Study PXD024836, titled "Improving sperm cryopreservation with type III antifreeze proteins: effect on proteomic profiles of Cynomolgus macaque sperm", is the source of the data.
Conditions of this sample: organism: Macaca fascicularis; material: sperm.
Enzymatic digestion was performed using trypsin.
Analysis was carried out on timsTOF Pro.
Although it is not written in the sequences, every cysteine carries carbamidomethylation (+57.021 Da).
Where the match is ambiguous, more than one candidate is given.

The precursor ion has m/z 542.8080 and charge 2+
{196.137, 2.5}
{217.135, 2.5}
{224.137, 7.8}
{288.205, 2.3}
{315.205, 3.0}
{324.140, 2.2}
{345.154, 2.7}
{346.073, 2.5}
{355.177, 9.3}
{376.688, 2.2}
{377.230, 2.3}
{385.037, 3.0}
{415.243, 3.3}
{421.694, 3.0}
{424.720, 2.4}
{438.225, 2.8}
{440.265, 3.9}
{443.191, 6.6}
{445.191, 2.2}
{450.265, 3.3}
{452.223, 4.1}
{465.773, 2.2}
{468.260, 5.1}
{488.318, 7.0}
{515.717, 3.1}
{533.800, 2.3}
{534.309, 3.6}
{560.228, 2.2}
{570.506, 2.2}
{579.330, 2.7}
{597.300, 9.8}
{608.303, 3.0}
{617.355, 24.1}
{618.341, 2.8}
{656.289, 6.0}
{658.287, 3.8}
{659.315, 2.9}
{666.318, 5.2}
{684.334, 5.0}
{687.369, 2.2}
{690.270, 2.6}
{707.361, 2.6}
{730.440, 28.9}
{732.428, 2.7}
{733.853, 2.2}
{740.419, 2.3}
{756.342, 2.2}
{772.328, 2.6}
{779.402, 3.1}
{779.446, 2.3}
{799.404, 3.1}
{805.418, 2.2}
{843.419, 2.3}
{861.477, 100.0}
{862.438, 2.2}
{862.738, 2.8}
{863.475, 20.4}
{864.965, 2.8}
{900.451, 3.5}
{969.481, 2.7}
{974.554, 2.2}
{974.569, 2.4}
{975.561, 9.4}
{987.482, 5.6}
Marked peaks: none made
Proposed sequence: not identified
Neutral mass: 1083.601 Da